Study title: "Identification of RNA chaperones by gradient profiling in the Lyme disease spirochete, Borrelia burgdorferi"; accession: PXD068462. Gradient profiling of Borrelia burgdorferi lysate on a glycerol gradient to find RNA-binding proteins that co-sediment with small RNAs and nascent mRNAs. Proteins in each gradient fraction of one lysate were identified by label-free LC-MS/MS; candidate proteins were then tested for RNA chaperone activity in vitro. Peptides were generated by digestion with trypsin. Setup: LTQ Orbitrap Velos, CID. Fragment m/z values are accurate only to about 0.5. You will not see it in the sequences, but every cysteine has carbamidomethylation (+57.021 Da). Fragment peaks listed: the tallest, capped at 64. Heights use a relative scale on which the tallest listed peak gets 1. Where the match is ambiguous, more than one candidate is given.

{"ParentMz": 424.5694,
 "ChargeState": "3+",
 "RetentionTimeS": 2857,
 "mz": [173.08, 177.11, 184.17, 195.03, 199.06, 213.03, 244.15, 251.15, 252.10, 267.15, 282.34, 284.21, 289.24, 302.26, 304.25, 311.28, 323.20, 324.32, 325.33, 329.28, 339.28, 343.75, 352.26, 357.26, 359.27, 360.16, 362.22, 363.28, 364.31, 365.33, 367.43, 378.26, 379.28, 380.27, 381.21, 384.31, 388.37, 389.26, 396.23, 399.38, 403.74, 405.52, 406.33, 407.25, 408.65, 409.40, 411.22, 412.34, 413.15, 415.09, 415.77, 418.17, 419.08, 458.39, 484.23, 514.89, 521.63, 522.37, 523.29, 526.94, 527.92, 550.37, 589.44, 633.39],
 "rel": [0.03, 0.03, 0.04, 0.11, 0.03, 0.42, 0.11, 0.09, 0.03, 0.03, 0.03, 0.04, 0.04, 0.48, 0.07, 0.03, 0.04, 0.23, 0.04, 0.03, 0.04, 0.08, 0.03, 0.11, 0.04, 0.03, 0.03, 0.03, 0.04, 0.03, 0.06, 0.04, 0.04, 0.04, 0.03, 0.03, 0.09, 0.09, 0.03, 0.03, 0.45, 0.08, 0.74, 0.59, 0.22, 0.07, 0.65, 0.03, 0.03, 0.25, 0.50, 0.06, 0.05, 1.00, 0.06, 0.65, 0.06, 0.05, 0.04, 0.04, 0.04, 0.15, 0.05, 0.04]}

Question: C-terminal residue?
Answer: Lysine, i.e. K.

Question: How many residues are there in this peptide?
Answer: Residue count: 12.

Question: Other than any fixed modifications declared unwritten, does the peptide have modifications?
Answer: Nope.

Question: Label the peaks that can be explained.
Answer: {"y8++": 458.39, "y9++": 514.89, "y7++": 408.65, "y10++": 550.37, "b3": 244.15, "b4": 357.26, "y3": 389.26, "y9+++": 343.75, "b2": 173.08}

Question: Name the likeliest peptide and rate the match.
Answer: DGAIVVDGREIK, highly likely

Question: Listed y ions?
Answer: y3, y7, y8, y9 and y10.